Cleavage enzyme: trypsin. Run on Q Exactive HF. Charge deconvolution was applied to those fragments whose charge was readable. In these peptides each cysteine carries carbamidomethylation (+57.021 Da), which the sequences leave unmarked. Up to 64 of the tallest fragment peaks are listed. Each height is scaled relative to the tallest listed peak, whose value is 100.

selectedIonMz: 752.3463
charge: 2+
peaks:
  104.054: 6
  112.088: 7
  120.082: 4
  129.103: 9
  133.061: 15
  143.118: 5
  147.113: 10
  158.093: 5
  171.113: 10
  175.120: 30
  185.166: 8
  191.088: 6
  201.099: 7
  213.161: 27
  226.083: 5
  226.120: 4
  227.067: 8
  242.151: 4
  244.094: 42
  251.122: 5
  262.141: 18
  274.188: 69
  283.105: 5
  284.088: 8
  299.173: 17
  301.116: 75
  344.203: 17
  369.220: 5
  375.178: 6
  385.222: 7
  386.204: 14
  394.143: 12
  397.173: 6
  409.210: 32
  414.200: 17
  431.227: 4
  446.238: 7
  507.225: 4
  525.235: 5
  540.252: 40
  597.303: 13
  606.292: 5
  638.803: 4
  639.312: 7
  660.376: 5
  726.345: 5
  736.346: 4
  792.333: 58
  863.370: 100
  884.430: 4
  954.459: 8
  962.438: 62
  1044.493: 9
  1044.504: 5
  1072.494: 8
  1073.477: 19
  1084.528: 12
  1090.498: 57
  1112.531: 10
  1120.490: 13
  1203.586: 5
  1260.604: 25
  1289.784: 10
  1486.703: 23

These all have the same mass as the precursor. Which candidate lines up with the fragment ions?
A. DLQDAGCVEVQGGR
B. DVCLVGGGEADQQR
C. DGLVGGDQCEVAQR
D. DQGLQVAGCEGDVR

D; DQGLQVAGCEGDVR. Count the b and y ions that match: 1 for A, 2 for B, 1 for C and 12 for D.

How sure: 0.99
Labelled peaks: 175.120 y1 +R; 274.188 y2 +V; 446.238 y4 +GD; 792.333 y7 +GCE; 863.370 y8 +A; 962.438 y9 +V; 1090.498 y10 +Q; 1203.586 y11 +L; 1260.604 y12 +G; 244.094 b2 +DQ; 301.116 b3 +G; 414.200 b4 +L; 158.093 y1-NH3; 1072.494 y10-H2O; 1073.477 y10-NH3; 226.083 b2-H2O; 227.067 b2-NH3; 283.105 b3-H2O; 284.088 b3-NH3; 397.173 b4-NH3; 525.235 b5-NH3; 386.204 a4; 143.118 int(GL-CO); 171.113 int(GL); 242.151 int(LQ); 299.173 int(QGL); 112.088 imm(R-NH3)